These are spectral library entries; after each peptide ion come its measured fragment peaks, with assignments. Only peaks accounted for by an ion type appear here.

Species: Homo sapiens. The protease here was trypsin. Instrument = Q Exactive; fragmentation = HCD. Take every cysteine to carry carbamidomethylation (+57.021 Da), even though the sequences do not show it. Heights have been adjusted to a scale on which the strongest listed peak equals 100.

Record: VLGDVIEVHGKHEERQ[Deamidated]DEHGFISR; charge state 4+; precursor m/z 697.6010
110.071;3 <Imm-H>
175.119;3 <y1>
185.165;51 <a2>
213.160;17 <b2>
272.124;9 <int(GDV)>
286.139;6 <int(LGD)>
357.213;4 <a4>
385.208;8 <b4>
654.976;7 <y16^3>
672.832;3 <y23^4>
673.083;3 <y23^4+i>
687.823;7 <y11^2>
687.999;9 <y17^3>
716.383;4 <y6>
731.012;11 <y18^3>
768.707;18 <y19^3>
801.730;18 <y20^3>
820.872;8 <y13^2>
840.072;10 <y21^3>
845.425;6 <y7>
859.079;100 <y22^3>
884.919;3 <y14^2>
896.774;24 <y23^3>
913.431;23 <y15^2>
981.960;30 <y16^2>
1031.495;15 <y17^2>
1087.011;3 <y18-18^2>
1096.016;19 <y18^2>
1152.557;9 <y19^2>
Posterior probability: 0.90

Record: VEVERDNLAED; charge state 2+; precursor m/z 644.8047
102.055;31 <Imm-E>
134.045;27 <y1>
173.092;15 <int(AE-28)>
201.087;37 <int(AE)>
201.123;55 <a2>
229.118;49 <b2>
245.077;100 <y2-18>
263.087;15 <y2>
421.703;20 <b7^2>
478.245;14 <b8^2>
842.398;66 <b7>
955.482;58 <b8>
961.426;13 <y8>
998.522;40 <a9>
1026.519;90 <b9>
1042.472;8 <y9-18>
1060.488;57 <y9>
1189.535;13 <y10>
Posterior probability: 0.99

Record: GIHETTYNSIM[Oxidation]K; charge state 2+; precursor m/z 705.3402
110.071;65 <Imm-H>
129.102;100 <y1-18>
130.086;13 <y1-17>
143.117;14 <a2>
147.112;19 <y1>
230.150;23 <y2-64>
267.109;27 <int(HE)>
290.161;33 <b3-18>
294.148;44 <y2>
308.171;44 <b3>
437.215;20 <b4>
588.286;53 <y10-64^2>
611.779;14 <y10-17^2>
620.286;48 <y10^2>
673.338;29 <precursor-64^2>
696.332;23 <precursor-18^2>
771.362;10 <y6>
808.413;13 <y7-64>
872.409;10 <y7>
909.472;31 <y8-64>
973.464;26 <y8>
1003.439;14 <b9>
1102.505;27 <y9>
Posterior probability: 0.99